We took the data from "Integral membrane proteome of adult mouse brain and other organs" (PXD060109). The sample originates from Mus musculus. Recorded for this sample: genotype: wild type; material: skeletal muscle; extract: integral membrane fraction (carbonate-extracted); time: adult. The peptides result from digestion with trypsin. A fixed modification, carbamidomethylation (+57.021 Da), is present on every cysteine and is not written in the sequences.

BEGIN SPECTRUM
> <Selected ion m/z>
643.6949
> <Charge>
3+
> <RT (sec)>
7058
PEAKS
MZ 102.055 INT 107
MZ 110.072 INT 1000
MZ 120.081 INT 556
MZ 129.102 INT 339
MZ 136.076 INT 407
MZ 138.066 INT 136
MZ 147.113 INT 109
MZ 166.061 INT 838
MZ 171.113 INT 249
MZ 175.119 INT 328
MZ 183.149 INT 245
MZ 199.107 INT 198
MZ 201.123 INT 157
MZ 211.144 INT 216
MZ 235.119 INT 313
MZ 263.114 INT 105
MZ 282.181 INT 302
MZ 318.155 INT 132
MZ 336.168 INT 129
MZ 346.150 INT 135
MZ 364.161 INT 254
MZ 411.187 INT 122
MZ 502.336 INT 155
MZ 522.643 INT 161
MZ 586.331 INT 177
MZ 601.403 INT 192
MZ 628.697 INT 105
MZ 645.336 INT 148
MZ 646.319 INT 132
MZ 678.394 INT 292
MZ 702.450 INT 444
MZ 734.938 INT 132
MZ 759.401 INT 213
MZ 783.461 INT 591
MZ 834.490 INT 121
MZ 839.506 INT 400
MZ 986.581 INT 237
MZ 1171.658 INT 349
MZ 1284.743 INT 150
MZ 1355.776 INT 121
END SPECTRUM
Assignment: [+27.9949]-HPTPLALGQFHTVTLLR
Estimated confidence: fairly confident, 90%
PTMs: formylation on the N-terminus | Elemental formula: C89H141N25O23 | Bond coverage: 13 of 16 | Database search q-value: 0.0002 | Source protein: Basement membrane-specific heparan sulfate proteoglycan core protein (Hspg2, Q05793) | Taxon: Mus musculus | Precursor neutral mass: 1928.063 Da
Peaks accounted for:
Imm-H 110.072
b1 166.061
y14++ 783.461
Imm-F 120.081
y6 702.450
y7 839.506
y10 1171.658
y1 175.119
a2 235.119
int(PLA) 282.181
y12++ 678.394
b3 364.161
int(LG) 171.113
int(PL-CO) 183.149
y8 986.581
int(PL) 211.144
int(PT) 199.107
y5 601.403
y10++ 586.331
y14+++ 522.643
int(TV) 201.123
y4 502.336
y11 1284.743
b6 645.336
a1 138.066
b3-H2O 346.150
y13++ 734.938
a3 336.168
y12 1355.776
b2 263.114